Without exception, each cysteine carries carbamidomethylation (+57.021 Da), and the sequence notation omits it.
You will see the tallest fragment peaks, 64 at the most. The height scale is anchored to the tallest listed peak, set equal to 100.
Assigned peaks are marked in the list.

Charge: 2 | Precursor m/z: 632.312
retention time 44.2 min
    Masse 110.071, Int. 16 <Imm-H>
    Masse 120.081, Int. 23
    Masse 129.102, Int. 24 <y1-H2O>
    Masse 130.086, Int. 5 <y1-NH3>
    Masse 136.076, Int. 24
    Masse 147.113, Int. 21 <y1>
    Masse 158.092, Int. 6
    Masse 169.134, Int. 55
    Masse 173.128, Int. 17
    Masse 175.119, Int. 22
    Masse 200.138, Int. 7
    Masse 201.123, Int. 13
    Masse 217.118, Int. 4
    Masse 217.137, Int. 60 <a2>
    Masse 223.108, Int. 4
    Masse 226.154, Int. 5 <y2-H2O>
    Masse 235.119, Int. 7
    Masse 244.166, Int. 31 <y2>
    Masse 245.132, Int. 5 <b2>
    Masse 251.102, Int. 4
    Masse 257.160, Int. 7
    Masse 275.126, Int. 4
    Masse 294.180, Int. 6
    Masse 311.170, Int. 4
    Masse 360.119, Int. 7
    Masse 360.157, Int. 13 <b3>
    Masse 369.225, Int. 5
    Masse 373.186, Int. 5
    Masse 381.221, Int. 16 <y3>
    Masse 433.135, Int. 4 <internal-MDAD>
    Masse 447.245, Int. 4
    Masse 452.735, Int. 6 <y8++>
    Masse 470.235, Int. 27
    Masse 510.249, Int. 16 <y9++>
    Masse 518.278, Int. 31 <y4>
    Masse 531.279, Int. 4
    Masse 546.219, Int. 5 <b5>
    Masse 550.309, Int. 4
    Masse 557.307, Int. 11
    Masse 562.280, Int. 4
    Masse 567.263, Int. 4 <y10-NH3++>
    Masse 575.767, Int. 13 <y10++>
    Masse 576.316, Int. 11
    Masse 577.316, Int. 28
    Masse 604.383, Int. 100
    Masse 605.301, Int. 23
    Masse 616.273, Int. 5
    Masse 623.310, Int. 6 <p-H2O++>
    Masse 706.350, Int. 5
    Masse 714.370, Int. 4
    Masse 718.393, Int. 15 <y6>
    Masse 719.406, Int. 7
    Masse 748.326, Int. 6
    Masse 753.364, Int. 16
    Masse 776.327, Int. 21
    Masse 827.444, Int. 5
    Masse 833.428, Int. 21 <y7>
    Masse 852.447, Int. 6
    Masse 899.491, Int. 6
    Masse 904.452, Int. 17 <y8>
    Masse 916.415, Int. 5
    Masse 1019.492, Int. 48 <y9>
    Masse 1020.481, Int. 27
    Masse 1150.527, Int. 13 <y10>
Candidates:
1) IMDADLSHHPK, probability 0.99
Calculated mass: 1262.6078 Da; Protein match: Dolichol-phosphate mannosyltransferase subunit 1 (DPM1, O60762); Species: Homo sapiens; Observed mass: 1262.609 Da; Order not fixed by the main ion series: L6-S7

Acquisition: Sampled organism(s): Homo sapiens. Fragmentation was carried out by HCD.